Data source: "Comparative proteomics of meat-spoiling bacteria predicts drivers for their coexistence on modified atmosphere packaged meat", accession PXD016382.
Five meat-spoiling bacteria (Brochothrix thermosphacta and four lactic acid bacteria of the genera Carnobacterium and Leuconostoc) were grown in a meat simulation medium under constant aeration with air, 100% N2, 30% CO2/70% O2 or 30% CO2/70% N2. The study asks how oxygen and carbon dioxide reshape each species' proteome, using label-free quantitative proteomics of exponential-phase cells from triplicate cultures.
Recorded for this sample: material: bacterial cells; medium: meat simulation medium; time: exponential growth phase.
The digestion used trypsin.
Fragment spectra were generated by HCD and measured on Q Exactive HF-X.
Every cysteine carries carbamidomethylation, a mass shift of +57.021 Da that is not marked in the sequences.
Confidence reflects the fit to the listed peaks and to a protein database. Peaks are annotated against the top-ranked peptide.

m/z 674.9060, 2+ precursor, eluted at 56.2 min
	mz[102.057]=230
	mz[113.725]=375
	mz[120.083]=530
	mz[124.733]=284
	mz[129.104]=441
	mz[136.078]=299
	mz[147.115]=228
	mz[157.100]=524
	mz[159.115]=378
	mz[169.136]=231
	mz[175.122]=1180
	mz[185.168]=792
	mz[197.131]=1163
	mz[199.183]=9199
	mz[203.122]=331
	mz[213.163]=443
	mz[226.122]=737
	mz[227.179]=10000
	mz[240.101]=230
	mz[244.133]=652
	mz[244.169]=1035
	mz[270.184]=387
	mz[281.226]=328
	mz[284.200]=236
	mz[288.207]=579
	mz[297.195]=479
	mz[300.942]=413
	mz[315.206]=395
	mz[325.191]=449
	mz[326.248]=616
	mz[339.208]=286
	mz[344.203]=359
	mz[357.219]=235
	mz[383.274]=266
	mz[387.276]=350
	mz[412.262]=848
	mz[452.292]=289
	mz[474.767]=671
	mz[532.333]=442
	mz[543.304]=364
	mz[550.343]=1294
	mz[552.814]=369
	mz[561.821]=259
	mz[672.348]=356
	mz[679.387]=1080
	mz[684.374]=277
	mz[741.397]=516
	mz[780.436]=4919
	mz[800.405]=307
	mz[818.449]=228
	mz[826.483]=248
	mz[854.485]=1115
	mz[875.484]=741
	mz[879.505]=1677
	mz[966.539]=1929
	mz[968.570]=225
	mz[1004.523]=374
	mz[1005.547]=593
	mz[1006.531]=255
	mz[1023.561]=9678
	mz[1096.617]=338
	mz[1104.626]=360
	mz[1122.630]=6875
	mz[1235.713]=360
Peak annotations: 102.057 immonium E, 129.104 internal VG-CO, 136.078 immonium Y, 157.100 internal VG, 175.122 y1, 185.168 internal LV-CO, 199.183 a2, 213.163 internal LV, 226.122 internal VGS-H2O, 227.179 b2, 244.133 internal VGS, 270.184 internal LVG, 288.207 y2, 326.248 b3, 357.219 internal LVGS, 383.274 b4, 387.276 y3, 452.292 b5-H2O, 474.767 y8-H2O^2, 532.333 y4-H2O, 550.343 y4, 552.814 y10-H2O^2, 561.821 y10^2, 679.387 y5, 780.436 y6, 879.505 y7, 966.539 y8, 1005.547 y9-H2O, 1006.531 y9-NH3, 1023.561 y9, 1104.626 y10-H2O, 1122.630 y10, 1235.713 y11
Call: LLVGSVTEYVIR [confident]
Theoretical neutral mass: 1347.7762 Da
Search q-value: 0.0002
Protein: Universal stress protein (BTBSAS_10282, A0A1D2JZV5)
Position in protein: 123-134
Protein's organism: Brochothrix thermosphacta
Probably co-isolated: DADRIIGLLEQQEMPAPK, 3+, precursor 675.37. Ions: 147.115 y1, 244.169 y2, 315.206 y3, 412.262 y4, 543.304 y5, 672.348 y6, 684.374 b6, 741.397 b7, 800.405 y7, 854.485 b8, 1096.617 b10